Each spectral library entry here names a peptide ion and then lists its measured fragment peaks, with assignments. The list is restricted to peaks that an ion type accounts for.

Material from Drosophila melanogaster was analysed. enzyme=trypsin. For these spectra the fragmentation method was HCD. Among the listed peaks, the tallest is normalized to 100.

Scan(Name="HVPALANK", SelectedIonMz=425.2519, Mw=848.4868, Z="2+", productMz=[110.072,129.103,130.087,147.113,209.141,237.136,244.130,261.157,282.182,332.194,353.219,445.279,467.262,596.343,613.369,712.441], rel_int=[49,69,26,35,100,61,8,12,14,11,11,7,5,5,62,5], label=["imm. H","y1-H2O","y1-NH3","y1","a2","b2","y2-NH3","y2","PAL internal","y3","PALA internal","y4","PALAN internal","y6-NH3","y6","y7"])
Probability correct: 99%

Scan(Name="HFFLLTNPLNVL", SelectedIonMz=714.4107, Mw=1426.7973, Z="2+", productMz=[110.072,120.081,132.102,231.171,257.141,285.135,325.189,327.204,414.194,424.257,432.204,439.229,517.294,538.326,545.288,630.376,658.372,741.414,759.419,855.458,873.465], rel_int=[40,66,20,28,16,37,67,14,19,18,23,10,11,15,36,12,41,21,20,50,100], label=["imm. H","imm. F","y1","y2","a2","b2","NPL internal","y3-H2O","b3-H2O","PLNV internal","b3","NPLN internal","a4","y5-NH3","b4","a5","b5","b6-H2O","b6","b7-H2O","b7"])
Probability correct: 99%

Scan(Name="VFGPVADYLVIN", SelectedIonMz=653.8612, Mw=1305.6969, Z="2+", productMz=[120.081,133.061,136.076,155.082,169.134,185.165,197.129,213.161,219.150,228.135,229.119,246.146,247.146,268.166,277.156,286.140,373.224,383.193,392.183,401.219,491.252,500.289,571.327,686.352,849.419,934.504,944.490,962.501], rel_int=[40,100,41,7,8,13,5,11,11,5,23,54,7,7,8,10,7,16,9,9,10,5,5,8,21,6,6,29], label=["imm. F","y1","imm. Y","GP internal","PV-CO internal","LV-CO internal","PV internal","LV internal","a2","y2-H2O","y2-NH3","y2","b2","PVA internal","YL internal","VAD internal","a4","PVAD internal","DYL internal","b4","DYLV internal","b5","b6","b7","b8","a9","b9-H2O","b9"])
Probability correct: 99%